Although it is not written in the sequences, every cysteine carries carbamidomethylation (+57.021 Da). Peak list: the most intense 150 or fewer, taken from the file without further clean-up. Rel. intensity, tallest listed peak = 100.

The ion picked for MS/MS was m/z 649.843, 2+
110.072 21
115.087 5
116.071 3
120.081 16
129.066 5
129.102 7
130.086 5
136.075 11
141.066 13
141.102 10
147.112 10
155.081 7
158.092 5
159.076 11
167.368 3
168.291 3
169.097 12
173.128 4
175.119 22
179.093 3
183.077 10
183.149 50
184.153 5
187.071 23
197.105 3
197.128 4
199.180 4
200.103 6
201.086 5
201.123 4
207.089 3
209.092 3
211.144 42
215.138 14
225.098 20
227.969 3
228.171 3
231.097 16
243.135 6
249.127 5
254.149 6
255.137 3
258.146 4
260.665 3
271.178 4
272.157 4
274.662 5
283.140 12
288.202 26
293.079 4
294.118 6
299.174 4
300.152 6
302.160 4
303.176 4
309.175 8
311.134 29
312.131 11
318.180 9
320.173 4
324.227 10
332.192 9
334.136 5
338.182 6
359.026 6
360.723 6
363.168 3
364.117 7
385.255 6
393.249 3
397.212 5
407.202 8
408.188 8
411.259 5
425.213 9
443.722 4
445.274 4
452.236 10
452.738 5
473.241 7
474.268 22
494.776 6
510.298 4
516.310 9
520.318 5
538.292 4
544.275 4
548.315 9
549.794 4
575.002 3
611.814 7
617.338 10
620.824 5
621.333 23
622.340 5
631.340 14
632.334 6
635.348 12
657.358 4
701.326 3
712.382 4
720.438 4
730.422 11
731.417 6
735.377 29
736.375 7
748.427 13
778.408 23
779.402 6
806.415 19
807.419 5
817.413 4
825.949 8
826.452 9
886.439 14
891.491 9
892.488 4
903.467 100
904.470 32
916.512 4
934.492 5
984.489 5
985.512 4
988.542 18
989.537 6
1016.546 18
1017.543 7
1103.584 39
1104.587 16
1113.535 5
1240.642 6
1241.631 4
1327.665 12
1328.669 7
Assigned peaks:
147.112 → y1
332.192 → y3
445.274 → y4
516.310 → y5
631.340 → y6
778.408 → y7
891.491 → y8
988.542 → y9
494.776 → y9²⁺
183.077 → b2
311.134 → b3
408.188 → b4
129.102 → y1-H2O
130.086 → y1-NH3
258.146 → y2-NH3
549.794 → y10-H2O²⁺
155.081 → a2
283.140 → a3
120.081 → Imm-F
892.488 → y8 isotope
989.537 → y9 isotope
Proposed sequence: (-17.03)-QAQPLFDALGQK (confidence 99%)
Modified residues: cyclisation to pyroglutamate on the N-terminus
Formula: C59H91N15O18
Explained intensity: 16%
Bonds covered: 9 of 11
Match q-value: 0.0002
Precursor neutral mass: 1297.671 Da

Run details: Proteolysis: trypsin. Data were collected with HCD fragmentation on Q Exactive.